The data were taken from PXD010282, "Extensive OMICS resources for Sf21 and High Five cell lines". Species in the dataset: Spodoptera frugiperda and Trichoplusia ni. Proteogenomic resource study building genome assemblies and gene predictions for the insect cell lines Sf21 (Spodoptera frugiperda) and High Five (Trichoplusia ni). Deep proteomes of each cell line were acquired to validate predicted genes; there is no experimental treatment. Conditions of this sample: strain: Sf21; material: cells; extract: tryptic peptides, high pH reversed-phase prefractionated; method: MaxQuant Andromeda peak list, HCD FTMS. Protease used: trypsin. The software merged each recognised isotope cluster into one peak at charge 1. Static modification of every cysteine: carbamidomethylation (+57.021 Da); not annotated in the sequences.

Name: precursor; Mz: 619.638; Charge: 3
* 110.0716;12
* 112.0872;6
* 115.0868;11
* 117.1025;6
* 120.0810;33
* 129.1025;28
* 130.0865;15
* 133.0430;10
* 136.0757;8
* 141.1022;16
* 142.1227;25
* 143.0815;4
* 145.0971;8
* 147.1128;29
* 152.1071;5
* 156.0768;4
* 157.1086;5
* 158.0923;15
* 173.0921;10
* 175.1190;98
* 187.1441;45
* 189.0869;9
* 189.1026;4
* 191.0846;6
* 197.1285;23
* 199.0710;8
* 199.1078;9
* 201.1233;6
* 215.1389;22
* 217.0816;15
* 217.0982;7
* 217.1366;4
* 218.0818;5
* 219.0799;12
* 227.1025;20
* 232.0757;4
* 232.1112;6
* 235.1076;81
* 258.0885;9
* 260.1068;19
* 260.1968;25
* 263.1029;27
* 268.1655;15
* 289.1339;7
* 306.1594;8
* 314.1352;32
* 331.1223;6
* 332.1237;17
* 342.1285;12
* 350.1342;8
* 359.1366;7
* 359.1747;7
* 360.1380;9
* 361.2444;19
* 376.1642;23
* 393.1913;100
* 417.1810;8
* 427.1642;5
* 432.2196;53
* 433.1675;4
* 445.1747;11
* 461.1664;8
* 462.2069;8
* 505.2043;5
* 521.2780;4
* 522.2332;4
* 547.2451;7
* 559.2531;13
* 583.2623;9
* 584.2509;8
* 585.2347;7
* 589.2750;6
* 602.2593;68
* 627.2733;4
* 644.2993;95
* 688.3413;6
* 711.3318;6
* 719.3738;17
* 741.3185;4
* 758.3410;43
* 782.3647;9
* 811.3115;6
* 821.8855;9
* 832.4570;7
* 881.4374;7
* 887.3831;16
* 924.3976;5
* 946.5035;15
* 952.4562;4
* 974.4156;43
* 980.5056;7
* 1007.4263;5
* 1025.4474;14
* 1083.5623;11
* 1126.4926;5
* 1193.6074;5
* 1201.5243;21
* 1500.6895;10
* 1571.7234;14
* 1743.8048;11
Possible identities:
1) ITAACEQHNITPCTLK, probability 0.99
PTMs: only the fixed ones | Chemical formula: C77H129N23O26S2 | Theoretical neutral mass: 1855.8921 Da | Bonds covered: 12 of 15 | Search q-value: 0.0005 | Stretches of unproven order: C5-Q7, T11-P12
Peak assignments:
110.0716	imm(H)
129.1025	y1-H2O
130.0865	y1-NH3
133.0430	imm(C(cam))
147.1128	y1
187.1441	a2
197.1285	b2-H2O
215.1389	b2
260.1968	y2
268.1655	b3-H2O
359.1366	TPC internal
361.2444	y3
521.2780	y4
719.3738	y6
821.8855	y14^2+
832.4570	y7
946.5035	y8
1007.4263	b9-H2O
1025.4474	b9
1083.5623	y9
1193.6074	y10-H2O
1500.6895	y12
1571.7234	y13
1743.8048	y15